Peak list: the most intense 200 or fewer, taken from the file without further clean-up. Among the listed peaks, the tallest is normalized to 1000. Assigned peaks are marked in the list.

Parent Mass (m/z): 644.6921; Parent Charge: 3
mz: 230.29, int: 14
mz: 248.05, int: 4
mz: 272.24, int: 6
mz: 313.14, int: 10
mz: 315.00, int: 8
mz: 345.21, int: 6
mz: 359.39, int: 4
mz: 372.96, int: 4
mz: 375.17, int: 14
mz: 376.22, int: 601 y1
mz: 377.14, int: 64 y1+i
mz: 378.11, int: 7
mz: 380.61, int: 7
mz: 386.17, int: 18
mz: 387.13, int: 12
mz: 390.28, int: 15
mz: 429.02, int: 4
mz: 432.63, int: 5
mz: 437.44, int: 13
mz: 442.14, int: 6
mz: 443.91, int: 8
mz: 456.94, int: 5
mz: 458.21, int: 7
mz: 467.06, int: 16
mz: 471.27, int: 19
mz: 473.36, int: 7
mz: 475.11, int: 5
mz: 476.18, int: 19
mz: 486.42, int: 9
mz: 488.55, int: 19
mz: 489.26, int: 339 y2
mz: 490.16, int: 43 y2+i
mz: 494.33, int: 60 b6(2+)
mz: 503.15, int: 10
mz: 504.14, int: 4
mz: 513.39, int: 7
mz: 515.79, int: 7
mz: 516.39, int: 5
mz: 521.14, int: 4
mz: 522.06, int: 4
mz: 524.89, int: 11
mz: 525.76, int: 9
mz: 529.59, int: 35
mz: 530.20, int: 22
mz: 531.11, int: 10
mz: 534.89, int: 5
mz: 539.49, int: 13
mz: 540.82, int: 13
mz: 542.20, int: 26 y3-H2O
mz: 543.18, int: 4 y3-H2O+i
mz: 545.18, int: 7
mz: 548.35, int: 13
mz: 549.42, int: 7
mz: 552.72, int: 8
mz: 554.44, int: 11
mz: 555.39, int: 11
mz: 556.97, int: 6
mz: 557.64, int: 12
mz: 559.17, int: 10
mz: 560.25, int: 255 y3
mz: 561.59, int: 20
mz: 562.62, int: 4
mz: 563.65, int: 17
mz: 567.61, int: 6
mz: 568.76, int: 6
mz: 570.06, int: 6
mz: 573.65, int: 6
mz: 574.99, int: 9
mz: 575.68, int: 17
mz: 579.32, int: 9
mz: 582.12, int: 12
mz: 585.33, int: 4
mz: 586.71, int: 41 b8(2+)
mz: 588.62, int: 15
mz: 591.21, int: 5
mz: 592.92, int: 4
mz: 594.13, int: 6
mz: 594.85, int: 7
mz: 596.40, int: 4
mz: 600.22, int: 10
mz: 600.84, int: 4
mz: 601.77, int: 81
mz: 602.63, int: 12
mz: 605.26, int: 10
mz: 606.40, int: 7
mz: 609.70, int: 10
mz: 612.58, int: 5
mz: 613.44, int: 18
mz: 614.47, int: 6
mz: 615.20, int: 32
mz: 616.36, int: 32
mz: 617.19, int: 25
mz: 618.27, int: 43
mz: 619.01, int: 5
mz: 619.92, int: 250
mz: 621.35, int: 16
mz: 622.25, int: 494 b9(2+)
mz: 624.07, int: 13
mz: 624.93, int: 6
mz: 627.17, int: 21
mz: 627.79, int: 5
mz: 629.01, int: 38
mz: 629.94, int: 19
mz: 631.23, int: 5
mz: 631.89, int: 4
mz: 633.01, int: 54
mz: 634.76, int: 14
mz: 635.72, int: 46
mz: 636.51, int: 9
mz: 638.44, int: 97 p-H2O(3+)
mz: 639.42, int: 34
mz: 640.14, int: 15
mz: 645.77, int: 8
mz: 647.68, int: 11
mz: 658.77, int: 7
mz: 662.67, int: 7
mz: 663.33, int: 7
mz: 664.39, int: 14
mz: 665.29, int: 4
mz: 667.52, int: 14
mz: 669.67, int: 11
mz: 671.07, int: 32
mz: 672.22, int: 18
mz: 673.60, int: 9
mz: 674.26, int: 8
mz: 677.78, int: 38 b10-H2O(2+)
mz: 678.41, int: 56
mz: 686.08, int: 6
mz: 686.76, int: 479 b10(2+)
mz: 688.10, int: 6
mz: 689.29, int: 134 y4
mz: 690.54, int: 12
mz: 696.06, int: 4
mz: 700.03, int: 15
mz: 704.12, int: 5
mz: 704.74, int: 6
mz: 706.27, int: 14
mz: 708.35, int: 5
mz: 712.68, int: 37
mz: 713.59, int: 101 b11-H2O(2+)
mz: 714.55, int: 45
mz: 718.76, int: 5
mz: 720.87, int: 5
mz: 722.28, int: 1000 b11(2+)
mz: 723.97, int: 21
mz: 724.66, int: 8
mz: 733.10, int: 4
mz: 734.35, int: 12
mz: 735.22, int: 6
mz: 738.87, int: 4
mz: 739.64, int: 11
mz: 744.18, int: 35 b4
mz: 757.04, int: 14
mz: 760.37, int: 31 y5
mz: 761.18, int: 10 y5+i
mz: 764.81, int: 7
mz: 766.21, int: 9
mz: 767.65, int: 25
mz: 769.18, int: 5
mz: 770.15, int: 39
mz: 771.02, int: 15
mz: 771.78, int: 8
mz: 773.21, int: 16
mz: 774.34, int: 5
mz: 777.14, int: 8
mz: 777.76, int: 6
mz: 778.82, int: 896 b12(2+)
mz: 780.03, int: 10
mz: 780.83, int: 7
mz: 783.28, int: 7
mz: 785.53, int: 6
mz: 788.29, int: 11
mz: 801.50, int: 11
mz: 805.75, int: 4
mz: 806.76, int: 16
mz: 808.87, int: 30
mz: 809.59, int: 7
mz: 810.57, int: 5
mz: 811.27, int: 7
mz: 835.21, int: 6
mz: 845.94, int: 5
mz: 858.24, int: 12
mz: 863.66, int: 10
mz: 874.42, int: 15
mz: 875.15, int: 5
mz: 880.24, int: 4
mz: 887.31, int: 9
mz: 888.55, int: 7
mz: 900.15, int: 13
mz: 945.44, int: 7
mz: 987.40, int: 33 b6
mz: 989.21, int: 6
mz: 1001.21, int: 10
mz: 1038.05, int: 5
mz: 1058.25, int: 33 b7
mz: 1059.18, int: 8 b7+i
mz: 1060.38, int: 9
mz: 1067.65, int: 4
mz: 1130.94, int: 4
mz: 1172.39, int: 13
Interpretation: (+229.16)-C(+57.02)IIQNEANAEALK(+229.16) (high, 99%)
Molecular formula: C77[13C]8H144N20[15N]2O26S | Calculated mass: 1931.0552 Da | Error: -0.4 ppm | Backbone bonds with an ion: 8 of 12 | Protein's organism: Mus musculus | Order taken from the database: C1-Q4, N5-E6

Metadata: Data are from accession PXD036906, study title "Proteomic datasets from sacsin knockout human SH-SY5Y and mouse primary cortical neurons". The sample was taken from Mus musculus. Peptides were produced with trypsin as the protease. Fragmentation was carried out by CID. Fragment tolerance: 0.5 m/z.